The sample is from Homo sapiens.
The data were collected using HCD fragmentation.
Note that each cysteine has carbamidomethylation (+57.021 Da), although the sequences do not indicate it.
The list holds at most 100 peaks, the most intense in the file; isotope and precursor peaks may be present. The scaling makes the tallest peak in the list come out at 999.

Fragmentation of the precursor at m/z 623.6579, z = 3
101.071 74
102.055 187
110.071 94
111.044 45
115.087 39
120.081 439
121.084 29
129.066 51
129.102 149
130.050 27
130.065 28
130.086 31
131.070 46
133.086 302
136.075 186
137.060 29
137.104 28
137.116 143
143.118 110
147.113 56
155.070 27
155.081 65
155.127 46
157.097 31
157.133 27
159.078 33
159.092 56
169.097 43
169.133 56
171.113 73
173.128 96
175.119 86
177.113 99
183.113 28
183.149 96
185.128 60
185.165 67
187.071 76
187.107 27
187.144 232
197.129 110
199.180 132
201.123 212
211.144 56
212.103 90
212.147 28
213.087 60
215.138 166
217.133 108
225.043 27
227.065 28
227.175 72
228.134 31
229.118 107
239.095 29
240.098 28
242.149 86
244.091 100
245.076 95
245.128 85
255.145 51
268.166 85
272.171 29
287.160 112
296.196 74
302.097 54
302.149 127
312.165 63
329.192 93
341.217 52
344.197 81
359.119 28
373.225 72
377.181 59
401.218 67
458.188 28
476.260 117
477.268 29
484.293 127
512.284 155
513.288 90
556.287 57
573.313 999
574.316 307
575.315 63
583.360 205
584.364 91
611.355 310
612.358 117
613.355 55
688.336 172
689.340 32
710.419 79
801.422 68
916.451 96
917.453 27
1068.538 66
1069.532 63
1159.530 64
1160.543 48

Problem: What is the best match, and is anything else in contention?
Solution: PLGPFVVGGEDLDPFGPR
Est. probability: 0.99

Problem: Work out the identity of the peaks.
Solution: 175.119 y1 | 272.171 y2 | 329.192 y3 | 476.260 y4 | 573.313 y5 | 287.160 y5²⁺ | 688.336 y6 | 801.422 y7 | 401.218 y7²⁺ | 916.451 y8 | 1159.530 y11 | 211.144 b2 | 268.166 b3 | 512.284 b5 | 611.355 b6 | 710.419 b7 | 1068.538 b11 | 255.145 y2-NH3 | 312.165 y3-NH3 | 556.287 y5-NH3 | 183.149 a2 | 484.293 a5 | 583.360 a6 | 244.091 GGE internal | 302.097 GED internal | 302.149 GPF internal | 344.197 PFV internal | 359.119 GGED internal | 102.055 E immonium | 120.081 F immonium | 121.084 F immonium M+1 | 477.268 y4 M+1 | 513.288 b5 M+1 | 574.316 y5 M+1 | 575.315 y5 M+2 | 584.364 a6 M+1 | 612.358 b6 M+1 | 613.355 b6 M+2 | 689.340 y6 M+1 | 917.453 y8 M+1 | 1160.543 y11 M+1

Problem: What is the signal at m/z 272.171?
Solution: The signal at m/z 272.171 is annotated y2: the last 2 residues (PR), charge 1+.

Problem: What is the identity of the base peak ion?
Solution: mz=573.313; ion=y5; description=the last 5 residues (PFGPR), charge 1+